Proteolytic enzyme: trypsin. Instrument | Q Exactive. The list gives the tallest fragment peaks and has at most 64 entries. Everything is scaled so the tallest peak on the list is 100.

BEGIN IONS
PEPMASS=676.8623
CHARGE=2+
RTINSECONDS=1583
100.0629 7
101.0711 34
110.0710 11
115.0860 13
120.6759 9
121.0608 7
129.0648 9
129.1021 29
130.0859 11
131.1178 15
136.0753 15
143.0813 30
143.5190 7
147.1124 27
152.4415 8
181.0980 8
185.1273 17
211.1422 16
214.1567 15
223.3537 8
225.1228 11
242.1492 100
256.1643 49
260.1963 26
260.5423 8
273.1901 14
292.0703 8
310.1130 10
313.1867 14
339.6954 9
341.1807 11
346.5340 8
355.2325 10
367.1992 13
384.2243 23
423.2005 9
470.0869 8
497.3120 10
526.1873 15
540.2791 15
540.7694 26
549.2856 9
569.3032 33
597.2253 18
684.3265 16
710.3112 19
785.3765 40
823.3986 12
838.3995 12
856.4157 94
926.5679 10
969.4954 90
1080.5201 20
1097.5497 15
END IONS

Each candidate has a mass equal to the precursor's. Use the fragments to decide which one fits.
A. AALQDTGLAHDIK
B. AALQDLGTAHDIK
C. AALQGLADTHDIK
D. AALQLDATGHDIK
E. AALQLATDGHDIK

The peptide is AALQLATDGHDIK (E).

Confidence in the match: 99%
Marked peaks: imm. Q (101.0711) | imm. H (110.0710) | a2 (115.0860) | y1-H2O (129.1021) | y1-NH3 (130.0859) | b2 (143.0813) | y1 (147.1124) | int AL (185.1273) | int LQ-CO (214.1567) | int LQ (242.1492) | b3 (256.1643) | y2 (260.1963) | int DGH (310.1130) | int ALQ (313.1867) | int LQL (355.2325) | b4-NH3 (367.1992) | b4 (384.2243) | int GHDI (423.2005) | b5 (497.3120) | y10-H2O 2+ (540.2791) | y10-NH3 2+ (540.7694) | y10 2+ (549.2856) | y5 (569.3032) | y6 (684.3265) | y7 (785.3765) | y8-H2O (838.3995) | y8 (856.4157) | y9 (969.4954) | y10-NH3 (1080.5201) | y10 (1097.5497)